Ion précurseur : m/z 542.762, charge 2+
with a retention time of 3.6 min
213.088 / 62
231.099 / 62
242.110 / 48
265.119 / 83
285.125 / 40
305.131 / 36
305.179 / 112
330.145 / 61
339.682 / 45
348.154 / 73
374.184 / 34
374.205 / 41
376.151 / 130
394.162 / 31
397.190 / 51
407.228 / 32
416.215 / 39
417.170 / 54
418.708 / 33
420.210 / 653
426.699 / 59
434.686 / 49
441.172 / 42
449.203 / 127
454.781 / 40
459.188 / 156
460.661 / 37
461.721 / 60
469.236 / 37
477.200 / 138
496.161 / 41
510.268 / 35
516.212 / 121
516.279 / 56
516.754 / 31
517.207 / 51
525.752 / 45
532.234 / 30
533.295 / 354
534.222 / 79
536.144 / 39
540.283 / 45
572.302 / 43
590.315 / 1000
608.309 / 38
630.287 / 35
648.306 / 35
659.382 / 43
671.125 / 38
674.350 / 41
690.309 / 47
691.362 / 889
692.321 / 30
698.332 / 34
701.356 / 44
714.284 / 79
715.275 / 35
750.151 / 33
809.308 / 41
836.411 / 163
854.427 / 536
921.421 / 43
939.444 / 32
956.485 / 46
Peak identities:
m/z 213.088: b2-H2O
m/z 231.099: b2
m/z 265.119: internal-TY
m/z 305.179: y3
m/z 376.151: b3-H2O
m/z 394.162: b3
m/z 418.708: y8-H2O++
m/z 420.210: y4
m/z 469.236: y9-H2O++
m/z 477.200: b4-H2O
m/z 533.295: y5
m/z 534.222: b5-H2O
m/z 572.302: y6-H2O
m/z 590.315: y6
m/z 691.362: y7
m/z 836.411: y8-H2O
m/z 854.427: y8
Candidates, best first:
#1 ETYTGIN(deam)GTK: firm, 99%
Molecular formula: C46H73N11O19 | Monoisotopic mass: 1083.5084 Da | Share of listed intensity explained: 66% | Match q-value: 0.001 | Organism: Acetivibrio thermocellus | Neutral mass: 1083.509 Da | Order not fixed by the main ion series: E1-T2, G8-K10

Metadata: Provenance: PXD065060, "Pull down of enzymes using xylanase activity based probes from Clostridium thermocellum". Origin (species): Acetivibrio thermocellus DSM 2360. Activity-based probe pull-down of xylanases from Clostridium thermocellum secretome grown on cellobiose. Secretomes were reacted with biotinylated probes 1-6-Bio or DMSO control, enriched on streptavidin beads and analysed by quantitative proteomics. Conditions of this sample: strain: DSM 2360; material: secretome; medium: MTC medium with cellobiose. The protease used was trypsin. The instrument used was timsTOF HT.